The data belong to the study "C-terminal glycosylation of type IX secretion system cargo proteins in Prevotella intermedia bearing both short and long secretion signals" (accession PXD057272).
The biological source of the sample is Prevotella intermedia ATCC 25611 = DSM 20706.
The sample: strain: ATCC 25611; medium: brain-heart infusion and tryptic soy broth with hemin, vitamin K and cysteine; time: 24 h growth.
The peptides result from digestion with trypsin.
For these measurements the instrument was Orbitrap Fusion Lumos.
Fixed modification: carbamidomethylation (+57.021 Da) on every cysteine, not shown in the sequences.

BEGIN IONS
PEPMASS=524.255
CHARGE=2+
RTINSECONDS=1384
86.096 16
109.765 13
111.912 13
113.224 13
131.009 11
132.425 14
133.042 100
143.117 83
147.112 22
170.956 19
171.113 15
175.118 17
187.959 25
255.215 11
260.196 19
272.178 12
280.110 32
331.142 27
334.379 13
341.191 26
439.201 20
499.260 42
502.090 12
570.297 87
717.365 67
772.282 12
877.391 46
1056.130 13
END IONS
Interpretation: GLCFAGTHGK
Confidence: 0.99
Formula: C45H70N14O13S; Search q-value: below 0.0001; Residues the ladder does not order: G1-L2, G6-T7, H8-G9
What each peak is: 133.04 Imm-C(cam), 570.30 y6+, 143.12 a2+, 717.37 y7+, 877.39 y8+, 499.26 y5+, 331.14 b3+, 341.19 y3+, 147.11 y1+, 439.20 y8++, 86.10 Imm-L/I, 171.11 b2+